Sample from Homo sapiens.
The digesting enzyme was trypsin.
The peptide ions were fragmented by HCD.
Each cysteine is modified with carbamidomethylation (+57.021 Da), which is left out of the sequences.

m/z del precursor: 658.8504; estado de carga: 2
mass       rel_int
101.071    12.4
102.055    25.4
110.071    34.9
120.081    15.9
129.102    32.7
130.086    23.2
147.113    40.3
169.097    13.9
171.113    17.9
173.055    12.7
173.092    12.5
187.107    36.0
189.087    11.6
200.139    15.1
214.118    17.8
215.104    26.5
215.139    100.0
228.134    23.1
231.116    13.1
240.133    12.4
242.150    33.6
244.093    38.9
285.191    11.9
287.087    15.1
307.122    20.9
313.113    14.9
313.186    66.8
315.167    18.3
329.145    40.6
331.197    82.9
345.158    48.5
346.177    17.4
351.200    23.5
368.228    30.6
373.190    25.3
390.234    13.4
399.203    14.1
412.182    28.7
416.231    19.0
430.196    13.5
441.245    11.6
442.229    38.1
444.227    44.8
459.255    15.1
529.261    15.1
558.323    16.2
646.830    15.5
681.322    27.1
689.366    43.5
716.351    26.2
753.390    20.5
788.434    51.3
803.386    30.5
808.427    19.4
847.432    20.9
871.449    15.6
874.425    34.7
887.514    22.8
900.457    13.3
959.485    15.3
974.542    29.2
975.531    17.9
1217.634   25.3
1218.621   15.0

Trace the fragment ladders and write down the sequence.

The neutral mass is 1315.686 Da for the 2+ precursor at m/z 658.8504.

y ions in order from the C-terminus, measured from water plus a proton (19.018):
y1 147.113: +128.095 = K
y3 331.197: +184.084 = tentatively P + S, order unknown
y4 459.255: +128.058 = Q
y5 558.323: +99.068 = V
y6 689.366: +131.043 = M
y7 788.434: +99.068 = V
y8 887.514: +99.080 = V
y9 974.542: +87.028 = S
y? 1217.634: +243.092 = tentatively D + Q, or E + N, or G + W, order unknown
Beyond the last y ion, up to the whole peptide (MH+): 99.06 = V

b fragments, read from the N-terminus, starting with one proton (1.007):
b2 215.104: +214.097 = tentatively D + V, order unknown
b? 430.196: +215.092 = tentatively N + T, or Q + S, order unknown
b? 529.261: +99.065 = V

b 215.104 plus y 1217.634 differs from the neutral mass plus two protons by 115.04 = perhaps D
b 215.104 plus y 974.542 differs from the neutral mass plus two protons by 128.05 = tentatively Q, or A + G, order unknown

So far the sequence reads V[115.04][128.05]SVVMVQ[184.084]K, with masses in place of the unread parts.

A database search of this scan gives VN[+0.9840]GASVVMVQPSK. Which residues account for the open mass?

115.04: N[+0.9840], 115.027 by calculation
128.05: GA, 128.059 by calculation
184.084: PS, 184.085 by calculation
Peptide mass: 1315.681 Da (calculated).

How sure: 99%
Explained peaks:
101.07,imm Q
129.10,y1-H2O
130.09,y1-NH3
147.11,y1
187.11,a2
215.10,b2
244.09,internal N[+0.9840]GA
313.19,y3-H2O
315.17,internal GASV
331.20,y3
412.18,b5-H2O
430.20,b5
441.25,y4-H2O
442.23,y4-NH3
459.26,y4
529.26,b6
558.32,y5
689.37,y6
788.43,y7
887.51,y8
974.54,y9
1217.63,y12